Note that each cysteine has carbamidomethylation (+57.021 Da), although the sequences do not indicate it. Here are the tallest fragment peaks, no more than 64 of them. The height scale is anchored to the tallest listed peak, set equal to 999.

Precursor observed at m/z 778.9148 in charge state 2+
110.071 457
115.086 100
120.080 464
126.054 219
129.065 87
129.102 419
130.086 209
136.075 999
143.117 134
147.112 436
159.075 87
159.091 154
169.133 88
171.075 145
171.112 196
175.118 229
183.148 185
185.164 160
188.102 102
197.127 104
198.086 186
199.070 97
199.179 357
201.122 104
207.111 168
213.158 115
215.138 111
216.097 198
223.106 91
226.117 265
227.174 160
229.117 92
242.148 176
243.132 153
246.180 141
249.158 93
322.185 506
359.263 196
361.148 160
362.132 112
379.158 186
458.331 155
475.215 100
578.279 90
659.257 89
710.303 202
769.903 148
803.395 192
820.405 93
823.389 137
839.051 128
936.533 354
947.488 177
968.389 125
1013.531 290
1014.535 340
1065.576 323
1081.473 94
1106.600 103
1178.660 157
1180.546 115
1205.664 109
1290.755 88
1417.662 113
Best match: QSYLESYDIVLVK (confidence 0.99)
Modified residues: none
Mass error: +1.1 ppm
Matched intensity: 41%
Bond coverage: 8 of 12
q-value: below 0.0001
Protein: 5'-nucleotidase (NT5C3B, A0A671XPD1)
Residues: 266-278
Taxon: Sparus aurata
Peak identities: 129.102 y1-H2O, 130.086 y1-NH3, 136.075 imm. Y, 147.112 y1, 188.102 a2, 198.086 b2-H2O, 199.070 b2-NH3, 216.097 b2, 246.180 y2, 359.263 y3, 361.148 b3-H2O, 362.132 b3-NH3, 379.158 b3, 458.331 y4, 475.215 b4-NH3, 769.903 precursor-H2O++, 936.533 y8, 968.389 b8-H2O, 1065.576 y9, 1081.473 b9-H2O, 1178.660 y10, 1180.546 b10-H2O

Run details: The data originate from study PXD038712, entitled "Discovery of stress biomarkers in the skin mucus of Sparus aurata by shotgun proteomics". The material is from Sparus aurata. Recorded for this sample: material: skin mucus; treatment: hypoxia. Digest: trypsin. Spectra were acquired on Q Exactive.